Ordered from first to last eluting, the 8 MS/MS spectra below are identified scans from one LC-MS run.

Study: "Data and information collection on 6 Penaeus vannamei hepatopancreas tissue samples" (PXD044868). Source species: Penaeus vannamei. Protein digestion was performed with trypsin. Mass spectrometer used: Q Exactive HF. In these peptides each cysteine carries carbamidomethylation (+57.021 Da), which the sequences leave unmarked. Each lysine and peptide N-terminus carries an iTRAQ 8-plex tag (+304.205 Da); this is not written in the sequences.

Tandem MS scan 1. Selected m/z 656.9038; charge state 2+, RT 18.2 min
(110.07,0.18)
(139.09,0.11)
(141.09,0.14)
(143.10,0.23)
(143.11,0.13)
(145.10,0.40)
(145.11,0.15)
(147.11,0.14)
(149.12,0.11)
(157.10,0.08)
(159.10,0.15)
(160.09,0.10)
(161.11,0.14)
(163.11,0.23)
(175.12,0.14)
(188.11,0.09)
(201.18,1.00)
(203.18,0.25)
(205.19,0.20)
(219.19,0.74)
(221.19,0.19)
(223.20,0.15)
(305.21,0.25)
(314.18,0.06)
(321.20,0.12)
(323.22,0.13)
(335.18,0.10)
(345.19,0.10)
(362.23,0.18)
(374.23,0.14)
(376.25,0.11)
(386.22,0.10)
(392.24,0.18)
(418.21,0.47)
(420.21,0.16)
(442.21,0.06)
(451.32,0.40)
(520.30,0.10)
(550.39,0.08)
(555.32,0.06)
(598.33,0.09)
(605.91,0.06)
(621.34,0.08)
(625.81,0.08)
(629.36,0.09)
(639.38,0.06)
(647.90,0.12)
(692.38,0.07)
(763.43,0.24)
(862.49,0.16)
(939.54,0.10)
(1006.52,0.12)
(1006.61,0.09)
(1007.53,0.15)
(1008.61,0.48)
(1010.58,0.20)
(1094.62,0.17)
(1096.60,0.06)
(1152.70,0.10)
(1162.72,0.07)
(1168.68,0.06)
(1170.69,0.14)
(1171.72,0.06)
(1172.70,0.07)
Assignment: SQTAAVK, probability 90%
Modified residues: only the fixed ones
Explained intensity: 13%
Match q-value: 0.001
Source protein: Flotillin-2 (C7M84_004155, A0A159YJS1)
Neutral mass: 1311.793 Da
Stretches of unproven order: none
Matched peaks: b1 (392.24) | y1 (451.32) | b2 (520.30) | y2 (550.39) | b3 (621.34) | parent-H2O(2+) (647.90) | b4 (692.38) | b5 (763.43) | b6 (862.49)

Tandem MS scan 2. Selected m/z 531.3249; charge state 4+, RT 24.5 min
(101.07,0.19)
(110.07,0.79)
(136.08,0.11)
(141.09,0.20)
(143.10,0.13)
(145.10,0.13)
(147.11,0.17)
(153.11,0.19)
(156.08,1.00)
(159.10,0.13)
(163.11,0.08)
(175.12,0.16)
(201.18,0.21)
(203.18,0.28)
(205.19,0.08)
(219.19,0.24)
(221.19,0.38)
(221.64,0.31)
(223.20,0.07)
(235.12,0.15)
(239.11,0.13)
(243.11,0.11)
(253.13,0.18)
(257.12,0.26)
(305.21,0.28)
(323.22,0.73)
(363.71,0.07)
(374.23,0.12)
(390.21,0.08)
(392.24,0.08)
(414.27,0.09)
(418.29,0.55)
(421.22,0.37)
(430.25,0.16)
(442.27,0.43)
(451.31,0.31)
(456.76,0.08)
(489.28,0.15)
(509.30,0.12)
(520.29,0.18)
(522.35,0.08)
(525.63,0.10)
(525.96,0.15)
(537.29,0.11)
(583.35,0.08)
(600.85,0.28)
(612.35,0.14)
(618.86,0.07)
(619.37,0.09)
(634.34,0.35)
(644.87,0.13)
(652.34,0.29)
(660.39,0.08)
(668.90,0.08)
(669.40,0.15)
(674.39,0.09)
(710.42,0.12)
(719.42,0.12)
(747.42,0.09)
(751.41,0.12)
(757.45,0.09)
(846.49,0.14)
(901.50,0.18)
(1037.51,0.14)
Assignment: HLKEDGIQAAK, probability 90%
Modified residues: only the fixed ones
Explained intensity: 22%
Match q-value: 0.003
Source protein: Gnao (A0A6J3U777)
Neutral mass: 2121.270 Da
Stretches of unproven order: L2-G6, I7-A9
Matched peaks: immonium Q (101.07) | immonium H (110.07) | b1(2+) (221.64) | whole tag (305.21) | a1 (414.27) | b6(3+) (430.25) | b1 (442.27) | y1 (451.31) | y2 (522.35) | b6(2+) (644.87)

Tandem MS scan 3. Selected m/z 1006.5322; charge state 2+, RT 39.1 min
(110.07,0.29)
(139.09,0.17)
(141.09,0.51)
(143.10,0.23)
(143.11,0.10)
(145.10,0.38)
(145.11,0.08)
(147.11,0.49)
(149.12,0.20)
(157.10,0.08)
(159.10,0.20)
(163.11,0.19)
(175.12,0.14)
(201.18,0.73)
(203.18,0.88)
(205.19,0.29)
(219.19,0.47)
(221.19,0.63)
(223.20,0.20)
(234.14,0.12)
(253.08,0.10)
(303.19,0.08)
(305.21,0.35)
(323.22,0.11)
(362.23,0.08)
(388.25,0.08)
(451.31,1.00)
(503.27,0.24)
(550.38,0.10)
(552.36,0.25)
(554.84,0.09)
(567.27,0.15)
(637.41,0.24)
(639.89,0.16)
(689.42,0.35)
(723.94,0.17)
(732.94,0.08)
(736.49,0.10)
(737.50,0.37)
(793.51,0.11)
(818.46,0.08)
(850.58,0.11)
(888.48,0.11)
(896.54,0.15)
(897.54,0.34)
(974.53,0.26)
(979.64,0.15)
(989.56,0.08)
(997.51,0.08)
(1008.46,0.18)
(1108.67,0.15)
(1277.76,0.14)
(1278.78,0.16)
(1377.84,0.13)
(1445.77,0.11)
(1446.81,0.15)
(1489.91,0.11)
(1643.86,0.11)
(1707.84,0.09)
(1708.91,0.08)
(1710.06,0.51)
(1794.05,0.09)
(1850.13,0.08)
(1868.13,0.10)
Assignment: M[+15.9949]DATVNELEHTK, probability 90%
Modified residues: oxidation on M1
Explained intensity: 18%
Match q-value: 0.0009
Neutral mass: 2011.050 Da
Stretches of unproven order: M1-D2, A3-L8
Matched peaks: immonium H (110.07) | y1 (451.31) | b2-CH4SO (503.27) | y2 (552.36) | b2 (567.27) | y3 (689.42) | y4 (818.46) | parent-H2O(2+) (997.51) | y10 (1445.77)

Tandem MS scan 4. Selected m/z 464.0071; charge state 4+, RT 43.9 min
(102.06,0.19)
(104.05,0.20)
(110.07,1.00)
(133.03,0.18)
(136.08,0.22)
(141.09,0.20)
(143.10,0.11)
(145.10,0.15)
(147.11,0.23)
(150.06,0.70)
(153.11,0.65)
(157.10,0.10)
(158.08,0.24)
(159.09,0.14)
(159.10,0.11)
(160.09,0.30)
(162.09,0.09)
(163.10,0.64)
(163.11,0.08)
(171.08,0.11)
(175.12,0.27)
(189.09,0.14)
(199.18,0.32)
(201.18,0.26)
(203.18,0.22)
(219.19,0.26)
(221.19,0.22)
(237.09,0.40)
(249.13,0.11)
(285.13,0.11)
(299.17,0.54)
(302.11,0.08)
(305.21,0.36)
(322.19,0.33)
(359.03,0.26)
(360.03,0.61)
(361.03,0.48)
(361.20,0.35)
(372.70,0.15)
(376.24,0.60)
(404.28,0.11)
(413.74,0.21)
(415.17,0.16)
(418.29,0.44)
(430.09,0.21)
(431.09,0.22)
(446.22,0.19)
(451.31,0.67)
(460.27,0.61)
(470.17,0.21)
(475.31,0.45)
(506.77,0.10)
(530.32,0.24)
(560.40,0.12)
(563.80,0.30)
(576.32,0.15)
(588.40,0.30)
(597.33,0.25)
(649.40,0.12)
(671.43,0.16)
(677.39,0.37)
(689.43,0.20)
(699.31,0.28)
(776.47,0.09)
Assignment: VGDLHWNFEK, probability 99%
Modified residues: only the fixed ones
Explained intensity: 18%
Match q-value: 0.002
Source protein: Glutathione peroxidase (C7M84_020518, A0A423SBU9)
Neutral mass: 1851.999 Da
Stretches of unproven order: G2-D3, L4-H5, F8-E9
Matched peaks: immonium E (102.06) | immonium H (110.07) | immonium W (159.09) | whole tag (305.21) | b1 (404.28) | b5(2+) (413.74) | y1 (451.31) | b6(2+) (506.77) | b7(2+) (563.80) | b3 (576.32)

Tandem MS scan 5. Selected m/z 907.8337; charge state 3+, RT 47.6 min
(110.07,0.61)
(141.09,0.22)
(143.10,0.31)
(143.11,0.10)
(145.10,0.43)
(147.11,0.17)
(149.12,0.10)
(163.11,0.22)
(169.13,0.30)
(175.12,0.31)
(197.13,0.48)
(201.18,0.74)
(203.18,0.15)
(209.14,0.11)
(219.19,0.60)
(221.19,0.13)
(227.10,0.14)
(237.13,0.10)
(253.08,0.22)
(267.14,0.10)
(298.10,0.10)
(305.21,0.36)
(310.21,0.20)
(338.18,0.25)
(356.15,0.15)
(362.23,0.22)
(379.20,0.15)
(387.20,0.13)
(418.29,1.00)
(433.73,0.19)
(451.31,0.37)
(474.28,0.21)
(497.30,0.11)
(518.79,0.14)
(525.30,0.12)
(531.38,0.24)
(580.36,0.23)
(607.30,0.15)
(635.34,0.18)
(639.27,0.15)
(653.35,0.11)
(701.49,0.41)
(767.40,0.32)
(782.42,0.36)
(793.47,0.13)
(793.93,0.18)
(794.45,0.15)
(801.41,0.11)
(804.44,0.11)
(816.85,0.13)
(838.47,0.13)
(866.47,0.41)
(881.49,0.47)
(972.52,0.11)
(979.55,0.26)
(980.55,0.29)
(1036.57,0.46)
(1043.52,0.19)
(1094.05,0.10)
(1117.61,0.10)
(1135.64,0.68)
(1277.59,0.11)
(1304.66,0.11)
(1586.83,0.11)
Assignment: GYQNVIGVPVLCHVVSDEK, probability 99%
Modified residues: only the fixed ones
Explained intensity: 39%
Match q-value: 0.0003
Source protein: Putative nodal modulator 1 (C7M84_018003, A0A423SIM0)
Neutral mass: 2720.479 Da
Stretches of unproven order: P9-C12, S16-D17
Matched peaks: immonium H (110.07) | internal-PVL (310.21) | b1 (362.23) | y1 (451.31) | a2 (497.30) | b2 (525.30) | y2 (580.36) | internal-PVLCH (607.30) | b3-H2O (635.34) | b3 (653.35) | b4 (767.40) | y4 (782.42) | y11(2+) (793.93) | a5 (838.47) | b5 (866.47) | y5 (881.49) | b6 (979.55) | y6 (980.55) | b7 (1036.57) | y7 (1117.61) | b8 (1135.64) | y11 (1586.83)

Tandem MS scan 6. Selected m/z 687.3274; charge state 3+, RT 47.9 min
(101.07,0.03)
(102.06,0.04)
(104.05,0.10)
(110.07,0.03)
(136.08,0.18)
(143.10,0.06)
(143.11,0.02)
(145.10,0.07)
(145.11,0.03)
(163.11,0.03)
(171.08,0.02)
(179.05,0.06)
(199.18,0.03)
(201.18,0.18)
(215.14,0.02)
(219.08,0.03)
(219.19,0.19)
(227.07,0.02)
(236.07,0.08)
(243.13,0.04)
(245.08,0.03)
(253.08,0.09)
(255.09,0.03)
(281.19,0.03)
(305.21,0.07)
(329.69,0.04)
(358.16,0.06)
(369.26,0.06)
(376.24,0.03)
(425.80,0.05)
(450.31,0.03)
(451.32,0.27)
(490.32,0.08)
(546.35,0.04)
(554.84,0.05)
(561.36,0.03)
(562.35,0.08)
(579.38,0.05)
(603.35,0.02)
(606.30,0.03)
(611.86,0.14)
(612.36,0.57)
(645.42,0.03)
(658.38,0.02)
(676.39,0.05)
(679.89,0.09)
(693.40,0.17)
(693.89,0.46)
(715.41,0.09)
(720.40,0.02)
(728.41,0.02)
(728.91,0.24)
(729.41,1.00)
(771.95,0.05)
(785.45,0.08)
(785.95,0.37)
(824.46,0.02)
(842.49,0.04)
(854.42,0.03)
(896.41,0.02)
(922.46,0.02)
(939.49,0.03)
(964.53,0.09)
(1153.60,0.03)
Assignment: ADDTFYFDQEFTTR, probability 90%
Modified residues: only the fixed ones
Explained intensity: 7%
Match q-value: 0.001
Source protein: non-specific serine/threonine protein kinase (C7M84_006604, A0A423TEM9)
Neutral mass: 2058.960 Da
Stretches of unproven order: T4-F5, Y6-F7, D8-R14
Matched peaks: immonium Q (101.07) | immonium E (102.06) | immonium Y (136.08) | whole tag (305.21) | b1 (376.24) | b3 (606.30) | b5 (854.42) | y7 (896.41)

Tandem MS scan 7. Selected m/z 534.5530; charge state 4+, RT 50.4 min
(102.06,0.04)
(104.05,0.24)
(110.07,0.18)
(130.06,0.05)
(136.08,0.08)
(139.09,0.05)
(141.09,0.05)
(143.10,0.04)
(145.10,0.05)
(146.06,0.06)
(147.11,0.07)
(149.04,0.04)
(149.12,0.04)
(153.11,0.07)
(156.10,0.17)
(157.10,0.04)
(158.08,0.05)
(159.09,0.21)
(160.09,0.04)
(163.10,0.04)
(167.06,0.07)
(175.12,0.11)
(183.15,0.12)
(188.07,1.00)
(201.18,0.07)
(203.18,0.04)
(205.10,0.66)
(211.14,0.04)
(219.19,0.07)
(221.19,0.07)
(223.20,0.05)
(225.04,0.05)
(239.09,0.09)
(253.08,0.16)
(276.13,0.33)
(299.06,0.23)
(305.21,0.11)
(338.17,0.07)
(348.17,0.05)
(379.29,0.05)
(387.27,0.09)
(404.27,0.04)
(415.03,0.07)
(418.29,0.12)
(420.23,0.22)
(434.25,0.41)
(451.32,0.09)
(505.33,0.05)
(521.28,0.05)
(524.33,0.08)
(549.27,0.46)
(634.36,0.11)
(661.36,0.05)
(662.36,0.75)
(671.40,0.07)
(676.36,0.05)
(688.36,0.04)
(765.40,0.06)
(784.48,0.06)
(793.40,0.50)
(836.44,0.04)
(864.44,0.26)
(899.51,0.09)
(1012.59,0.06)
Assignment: EVPIQDHLDIFHLVR, probability 90%
Modified residues: only the fixed ones
Explained intensity: 15%
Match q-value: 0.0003
Source protein: ATP-binding cassette sub-family F member 2 (C7M84_015161, A0A3R7LX13)
Neutral mass: 2134.183 Da
Stretches of unproven order: V2-H7, L13-V14
Matched peaks: immonium E (102.06) | immonium H (110.07) | y1 (175.12) | y3 (387.27) | b1 (434.25) | a2 (505.33) | y4 (524.33) | y5 (671.40) | b9(2+) (676.36) | y11-NH3(2+) (688.36) | y6 (784.48) | y7 (899.51) | y8 (1012.59)

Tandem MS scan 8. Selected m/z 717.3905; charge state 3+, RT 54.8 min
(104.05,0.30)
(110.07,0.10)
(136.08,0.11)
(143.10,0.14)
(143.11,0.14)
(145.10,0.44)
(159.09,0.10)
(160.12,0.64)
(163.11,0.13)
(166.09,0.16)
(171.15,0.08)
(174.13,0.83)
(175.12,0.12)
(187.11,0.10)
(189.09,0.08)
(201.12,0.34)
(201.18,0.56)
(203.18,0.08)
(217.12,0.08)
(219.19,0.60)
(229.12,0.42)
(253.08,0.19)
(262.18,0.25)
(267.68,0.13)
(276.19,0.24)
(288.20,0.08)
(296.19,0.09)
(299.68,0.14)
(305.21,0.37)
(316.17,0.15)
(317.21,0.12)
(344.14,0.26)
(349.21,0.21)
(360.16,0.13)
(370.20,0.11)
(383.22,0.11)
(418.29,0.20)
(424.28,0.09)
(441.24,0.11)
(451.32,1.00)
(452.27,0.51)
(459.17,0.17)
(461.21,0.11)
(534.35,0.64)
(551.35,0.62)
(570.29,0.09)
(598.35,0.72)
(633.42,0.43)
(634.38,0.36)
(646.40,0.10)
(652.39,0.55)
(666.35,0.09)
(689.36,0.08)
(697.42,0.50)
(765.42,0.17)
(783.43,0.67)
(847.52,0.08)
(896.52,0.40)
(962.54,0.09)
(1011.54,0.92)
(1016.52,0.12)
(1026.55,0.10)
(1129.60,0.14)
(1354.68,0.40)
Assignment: FVTMIDIDDVVM[+15.9949]K, probability 99%
Modified residues: oxidation on M12
Explained intensity: 59%
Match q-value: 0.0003
Source protein: Spermine synthase (C7M84_019772, A0A3R7P6D9)
Neutral mass: 2149.150 Da
Stretches of unproven order: F1-V2
Matched peaks: immonium M (104.05) | internal-VT (201.12) | internal-ID (229.12) | y2-CH4SO(2+) (267.68) | y2(2+) (299.68) | whole tag (305.21) | y3-CH4SO(2+) (317.21) | internal-DID (344.14) | y3(2+) (349.21) | internal-MID (360.16) | a1 (424.28) | y1 (451.32) | internal-DIDD (459.17) | internal-TMID (461.21) | y2-CH4SO (534.35) | b2 (551.35) | y2 (598.35) | y3-CH4SO (633.42) | b3-H2O (634.38) | b3 (652.39) | y3 (697.42) | b4-H2O (765.42) | b4 (783.43) | y5-CH4SO (847.52) | b5 (896.52) | y6-CH4SO (962.54) | b6 (1011.54) | y6 (1026.55) | b9 (1354.68)